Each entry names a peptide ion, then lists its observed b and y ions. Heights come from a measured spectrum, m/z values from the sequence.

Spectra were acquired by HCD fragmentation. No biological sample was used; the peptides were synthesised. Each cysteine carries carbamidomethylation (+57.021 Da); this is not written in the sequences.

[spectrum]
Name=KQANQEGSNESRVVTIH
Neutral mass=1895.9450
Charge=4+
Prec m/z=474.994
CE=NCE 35
m/z	abundance [%]	annotation
110.071	28	imm. H
156.077	100	y1
221.624	5	b4²⁺
257.161	3	b2
269.161	11	y2
285.653	4	b5²⁺
328.198	8	b3
350.175	1	b6²⁺
370.208	6	y3
406.243	8	y7²⁺
442.241	7	b4
469.277	2	y4
470.764	6	y8²⁺
527.786	11	y9²⁺
570.299	10	b5
571.302	10	y10²⁺
599.812	29	y11²⁺
664.334	4	y12²⁺
811.478	1	y7

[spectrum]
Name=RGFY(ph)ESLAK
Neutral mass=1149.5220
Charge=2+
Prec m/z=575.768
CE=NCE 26
m/z	abundance [%]	annotation
147.113	59	y1
214.130	5	b2
218.150	61	y2
331.234	8	y3
361.198	1	b3
367.139	1	b5²⁺
410.655	8	b6²⁺
418.266	18	y4
467.197	3	b7²⁺
502.716	3	b8²⁺
604.228	2	b4
733.271	24	b5
820.303	33	b6
933.387	58	b7
937.407	4	y7
994.428	11	y8
1004.424	100	b8

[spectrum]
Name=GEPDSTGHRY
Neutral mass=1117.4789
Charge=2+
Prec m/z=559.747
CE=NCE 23
m/z	abundance [%]	annotation
182.081	20	y1
187.071	6	b2
284.124	2	b3
360.675	1	y6²⁺
466.715	100	y8²⁺
469.210	2	b9²⁺
633.310	2	y5
720.342	5	y6
835.369	3	y7
932.422	11	y8

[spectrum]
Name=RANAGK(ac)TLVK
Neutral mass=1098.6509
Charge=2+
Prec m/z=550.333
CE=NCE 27
m/z	abundance [%]	annotation
147.113	82	y1
246.181	50	y2
320.680	11	b6²⁺
342.188	2	b3
359.265	11	y3
371.204	52	b7²⁺
413.226	4	b4
427.746	24	b8²⁺
460.313	9	y4
470.247	1	b5
477.280	13	b9²⁺
640.353	22	b6
687.440	3	y6
741.400	59	b7
854.484	100	b8
872.520	1	y8
943.557	5	y9
953.553	97	b9

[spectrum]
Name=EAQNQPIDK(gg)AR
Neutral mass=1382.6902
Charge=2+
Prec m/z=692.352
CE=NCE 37
m/z	abundance [%]	annotation
175.119	7	y1
201.087	3	b2
246.156	7	y2
329.146	4	b3
443.188	4	b4
488.294	17	y3
603.321	15	y4
716.405	7	y5
813.458	100	y6
941.516	8	y7
1055.559	20	y8

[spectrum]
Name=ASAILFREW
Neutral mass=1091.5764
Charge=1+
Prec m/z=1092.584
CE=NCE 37
m/z	abundance [%]	annotation
159.076	8	b2
205.097	7	y1
230.114	48	b3
334.140	5	y2
343.198	100	b4
456.282	20	b5
490.241	17	y3
637.309	15	y4
750.393	12	y5
759.451	37	b7
863.477	5	y6
888.494	19	b8

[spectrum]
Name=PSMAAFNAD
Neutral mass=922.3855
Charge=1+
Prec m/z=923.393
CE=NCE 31
m/z	abundance [%]	annotation
185.092	42	b2
316.133	57	b3
387.170	100	b4
458.207	82	b5
466.193	9	y4
605.275	34	b6
719.318	15	b7
790.355	17	b8

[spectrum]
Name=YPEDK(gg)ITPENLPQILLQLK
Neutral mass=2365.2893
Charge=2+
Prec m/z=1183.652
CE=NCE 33
m/z	abundance [%]	annotation
260.197	13	y2
261.123	10	b2
388.255	16	y3
390.166	10	b3
501.340	26	y4
505.193	16	b4
614.424	25	y5
727.508	12	y6
747.331	40	b5
820.402	14	b13²⁺
860.415	51	b6
933.486	17	b15²⁺
952.619	68	y8
961.463	57	b7
1065.703	15	y9
1102.120	8	y18²⁺
1179.746	8	y10
1405.841	100	y12
1414.685	24	b11
1506.889	50	y13
1619.973	16	y14

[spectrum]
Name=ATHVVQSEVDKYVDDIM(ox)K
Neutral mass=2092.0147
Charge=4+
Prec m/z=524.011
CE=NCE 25
m/z	abundance [%]	annotation
147.113	3	y1
173.092	1	b2
254.648	3	b5²⁺
294.148	5	y2
310.151	10	b3
318.677	18	b6²⁺
319.147	1	y5²⁺
362.193	7	b7²⁺
368.681	2	y6²⁺
407.232	8	y3
409.219	18	b4
414.541	5	y10³⁺
426.714	8	b8²⁺
486.566	4	y12³⁺
508.288	27	b5
514.260	11	y8²⁺
522.259	12	y4
529.252	3	y13³⁺
571.774	36	y9²⁺
597.809	2	b11²⁺
621.308	100	y10²⁺
636.346	15	b6
637.286	22	y5
640.984	1	y16³⁺
674.666	3	y17³⁺
679.341	10	b12²⁺
685.829	30	y11²⁺
723.378	9	b7
729.345	96	y12²⁺
736.355	10	y6
793.374	4	y13²⁺
852.421	6	b8
899.418	9	y7
1066.516	1	b10

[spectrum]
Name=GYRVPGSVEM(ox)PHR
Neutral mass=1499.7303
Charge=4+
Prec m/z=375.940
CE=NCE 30
m/z	abundance [%]	annotation
137.082	1	y3³⁺
175.119	33	y1
189.100	17	b3²⁺
205.119	7	y3²⁺
221.092	3	b2
278.637	5	y4²⁺
287.161	3	b5²⁺
312.178	10	y2
315.672	2	b6²⁺
342.499	8	y9³⁺
343.158	9	y5²⁺
377.193	100	b3
392.692	7	y6²⁺
409.231	83	y3
436.208	4	y7²⁺
476.262	32	b4
513.245	6	y9²⁺
556.266	22	y4
573.314	1	b5
630.336	6	b6
685.309	32	y5
717.368	3	b7
784.377	4	y6
871.409	3	y7
928.431	7	y8

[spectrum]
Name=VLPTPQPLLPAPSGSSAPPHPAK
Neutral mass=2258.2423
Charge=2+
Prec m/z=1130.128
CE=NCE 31
m/z	abundance [%]	annotation
147.113	2	y1
213.160	6	b2
218.150	1	y2
310.213	3	b3
315.203	11	y3
411.260	2	b4
452.262	2	y4
508.313	2	b5
518.265	2	y11²⁺
566.791	4	y12²⁺
636.372	4	b6
646.367	36	y6
650.836	8	y14²⁺
707.378	3	y15²⁺
717.404	4	y7
804.436	3	y8
812.446	15	y17²⁺
846.508	4	b8
891.468	1	y9
925.002	17	y19²⁺
948.490	2	y10
959.592	6	b9
975.526	2	y20²⁺
1024.052	11	y21²⁺
1080.594	2	y22²⁺
1132.575	16	y12
1203.612	5	y13
1300.664	100	y14
1413.749	9	y15
1526.833	2	y16
1623.885	25	y17
1848.997	5	y19